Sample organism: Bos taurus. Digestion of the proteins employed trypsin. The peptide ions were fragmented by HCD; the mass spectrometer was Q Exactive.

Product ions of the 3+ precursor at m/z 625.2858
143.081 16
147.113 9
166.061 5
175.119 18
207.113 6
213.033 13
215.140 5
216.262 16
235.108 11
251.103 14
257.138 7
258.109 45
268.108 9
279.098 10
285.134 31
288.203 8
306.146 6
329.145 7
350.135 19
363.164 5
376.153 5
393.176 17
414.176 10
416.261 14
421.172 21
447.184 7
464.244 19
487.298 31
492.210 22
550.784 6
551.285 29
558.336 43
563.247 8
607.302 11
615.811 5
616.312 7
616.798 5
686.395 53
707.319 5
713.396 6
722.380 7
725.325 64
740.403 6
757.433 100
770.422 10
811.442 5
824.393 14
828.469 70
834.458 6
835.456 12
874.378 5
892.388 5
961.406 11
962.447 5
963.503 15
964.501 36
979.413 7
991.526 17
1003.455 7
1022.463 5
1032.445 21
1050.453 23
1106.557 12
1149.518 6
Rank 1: ELYHYADSAVTC[+57.0215]TSTR
Chance of being right: 90%
PTMs: carbamidomethylation on C12; Calculated monoisotopic mass: 1872.8312 Da; Backbone bonds with an ion: 6 of 15; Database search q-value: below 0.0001; Protein match: Nidogen-2 (NID2, A7E306); Observed mass: 1872.836 Da; Order not shown by the fragments: E1-D7, T11-C12, T13-T15
Fragment assignments:
175.119  y1
215.140  a2
363.164  y6²⁺
464.244  y4
707.319  y6-H2O
725.325  y6
824.393  y7
874.378  b7-H2O
892.388  b7
961.406  b8-H2O
979.413  b8
1022.463  a9
1032.445  b9-H2O
1050.453  b9
1149.518  b10
Another precursor seems to contribute: AADYAAQAAQLR, charge 2, m/z 624.82; its peaks: b2 143.081, b3 258.109, y2 288.203, y3 416.261, b4 421.172, y4 487.298, b5 492.210, y5 558.336, b6 563.247, y6 686.395, y7 757.433, y8 828.469, y9 991.526, y10 1106.557